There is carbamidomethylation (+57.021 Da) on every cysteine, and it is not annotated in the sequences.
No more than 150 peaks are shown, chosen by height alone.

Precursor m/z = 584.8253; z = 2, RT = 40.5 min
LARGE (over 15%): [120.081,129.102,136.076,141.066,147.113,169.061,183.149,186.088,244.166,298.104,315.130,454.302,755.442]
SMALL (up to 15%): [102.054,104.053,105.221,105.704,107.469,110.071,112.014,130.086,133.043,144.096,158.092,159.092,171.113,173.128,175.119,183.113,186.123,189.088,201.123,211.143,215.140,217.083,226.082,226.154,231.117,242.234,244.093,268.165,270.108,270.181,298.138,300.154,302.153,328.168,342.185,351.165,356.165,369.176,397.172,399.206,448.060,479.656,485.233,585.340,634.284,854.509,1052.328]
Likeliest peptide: ANEVAVMPIPK
Est. probability: 0.99
Alternatives: none
Monoisotopic mass: 1167.6322 Da; Matched intensity: 69%; Source protein: CpXC domain-containing protein (TPE_1205, S5ZU52); Location: 168-178; Observed mass: 1167.636 Da; Residues the ladder does not order: A1-N2, V6-M7, P8-I9
Assignments: E immonium 102.054 | M immonium 104.053 | y1-H2O 129.102 | y1-NH3 130.086 | y1 147.113 | a2 158.092 | b2-NH3 169.061 | int(VA) 171.113 | int(PI-CO) 183.149 | b2 186.088 | int(PI) 211.143 | int(NE-H2O) 226.082 | y2-H2O 226.154 | int(VM) 231.117 | int(NE) 244.093 | y2 244.166 | int(VAV) 270.181 | b3-NH3 298.104 | int(EVA) 300.154 | int(AVM) 302.153 | b3 315.130 | int(VMP) 328.168 | int(MPI) 342.185 | b4-NH3 397.172 | int(AVMP) 399.206 | y4 454.302 | b5 485.233 | y7 755.442 | y8 854.509

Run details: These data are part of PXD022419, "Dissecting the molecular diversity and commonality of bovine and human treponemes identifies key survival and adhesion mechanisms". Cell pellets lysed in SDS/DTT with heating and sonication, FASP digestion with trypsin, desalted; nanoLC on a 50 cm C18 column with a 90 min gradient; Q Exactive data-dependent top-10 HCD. Recorded for this sample: organism: Treponema pedis; material: cell pellet. enzyme=trypsin. Instrument = Q Exactive.